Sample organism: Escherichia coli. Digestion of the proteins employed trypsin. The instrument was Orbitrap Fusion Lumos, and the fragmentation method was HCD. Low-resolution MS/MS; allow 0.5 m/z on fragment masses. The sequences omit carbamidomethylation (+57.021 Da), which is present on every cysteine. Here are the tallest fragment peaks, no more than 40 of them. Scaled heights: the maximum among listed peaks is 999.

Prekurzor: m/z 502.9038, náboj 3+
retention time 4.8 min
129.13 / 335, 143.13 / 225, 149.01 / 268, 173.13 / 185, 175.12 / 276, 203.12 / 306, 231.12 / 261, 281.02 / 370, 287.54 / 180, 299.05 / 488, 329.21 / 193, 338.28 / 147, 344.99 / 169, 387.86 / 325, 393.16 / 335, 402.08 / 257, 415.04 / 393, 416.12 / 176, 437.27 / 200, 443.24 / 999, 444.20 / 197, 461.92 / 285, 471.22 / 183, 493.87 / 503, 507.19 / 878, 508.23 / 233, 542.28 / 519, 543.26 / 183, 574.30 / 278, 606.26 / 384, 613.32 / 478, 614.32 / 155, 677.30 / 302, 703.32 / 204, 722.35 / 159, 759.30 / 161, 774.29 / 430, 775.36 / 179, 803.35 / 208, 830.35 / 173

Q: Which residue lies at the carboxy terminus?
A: That is arginine (R).

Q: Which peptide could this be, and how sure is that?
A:
1. GDKNTADGAAVNAM(ox)R	0.99

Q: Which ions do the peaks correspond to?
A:
175.12  y1
393.16  y3
507.19  y4
606.26  y5
677.30  y6
173.13  b2
759.30  b8
830.35  b9
508.23  y4 13C

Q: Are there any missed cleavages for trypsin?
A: Count: 1. Location: after K3.

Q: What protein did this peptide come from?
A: Fructose-1,6-bisphosphatase 1 class 2 (glpX, P0A9C9), residues 27 to 41.